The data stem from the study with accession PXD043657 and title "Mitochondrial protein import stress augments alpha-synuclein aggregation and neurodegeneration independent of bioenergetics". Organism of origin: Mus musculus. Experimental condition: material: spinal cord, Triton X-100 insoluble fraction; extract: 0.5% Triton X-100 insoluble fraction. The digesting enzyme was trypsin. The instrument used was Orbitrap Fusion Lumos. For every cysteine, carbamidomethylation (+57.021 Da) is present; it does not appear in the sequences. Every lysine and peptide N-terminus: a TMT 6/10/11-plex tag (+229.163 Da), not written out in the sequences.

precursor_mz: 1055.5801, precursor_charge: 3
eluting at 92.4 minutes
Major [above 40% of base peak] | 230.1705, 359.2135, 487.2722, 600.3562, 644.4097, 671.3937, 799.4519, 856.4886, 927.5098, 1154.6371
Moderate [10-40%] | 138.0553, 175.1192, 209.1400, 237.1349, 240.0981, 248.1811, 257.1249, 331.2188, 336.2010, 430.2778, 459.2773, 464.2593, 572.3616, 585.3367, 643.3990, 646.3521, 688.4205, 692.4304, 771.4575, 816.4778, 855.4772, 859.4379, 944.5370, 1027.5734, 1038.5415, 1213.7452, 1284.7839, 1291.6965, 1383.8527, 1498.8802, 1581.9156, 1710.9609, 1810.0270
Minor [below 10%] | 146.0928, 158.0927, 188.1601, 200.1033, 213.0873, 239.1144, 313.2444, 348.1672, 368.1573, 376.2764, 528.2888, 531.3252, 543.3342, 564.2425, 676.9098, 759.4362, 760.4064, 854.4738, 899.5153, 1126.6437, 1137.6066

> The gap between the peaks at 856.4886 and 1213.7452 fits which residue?
The spacing of 357.2566 matches lysine (K) with a TMT 6/10/11-plex tag, whose residue mass is 357.2579.

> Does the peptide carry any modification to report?
Modified: yes (oxidation on M12).

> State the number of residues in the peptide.
Residues: 24.

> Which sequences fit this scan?
EQLAQQQVHVEM[Oxidation]DVAKPDLTAALR
Confidence: secure, 99%
Next best: none found

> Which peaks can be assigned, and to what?
175.1192 -> y1; 430.2778 -> y4; 531.3252 -> y5; 644.4097 -> y6; 759.4362 -> y7; 856.4886 -> y8; 1213.7452 -> y9; 1284.7839 -> y10; 1383.8527 -> y11; 692.4304 -> y11++; 1498.8802 -> y12; 359.2135 -> b1; 487.2722 -> b2; 600.3562 -> b3; 671.3937 -> b4; 799.4519 -> b5; 927.5098 -> b6; 1154.6371 -> b8; 1291.6965 -> b9; 646.3521 -> b9++; 760.4064 -> b11++; 158.0927 -> y1-NH3; 1581.9156 -> y13-CH4SO; 1710.9609 -> y14-CH4SO; 1810.0270 -> y15-CH4SO; 1038.5415 -> b7-NH3; 1137.6066 -> b8-NH3; 331.2188 -> a1; 459.2773 -> a2; 572.3616 -> a3; 643.3990 -> a4; 771.4575 -> a5; 899.5153 -> a6; 1126.6437 -> a8; 200.1033 -> int. AQ; 209.1400 -> int. VH-CO; 213.0873 -> int. PD; 237.1349 -> int. VH; 257.1249 -> int. QQ; 336.2010 -> int. VHV; 464.2593 -> int. QVHV; 230.1705 -> whole tag

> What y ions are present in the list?
y1, y4, y5, y6, y7, y8, y9, y10, y11 and y12.

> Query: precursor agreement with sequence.
The m/z should be 1055.5761 in theory, so the error is +3.8 ppm.

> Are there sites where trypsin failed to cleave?
The peptide contains none.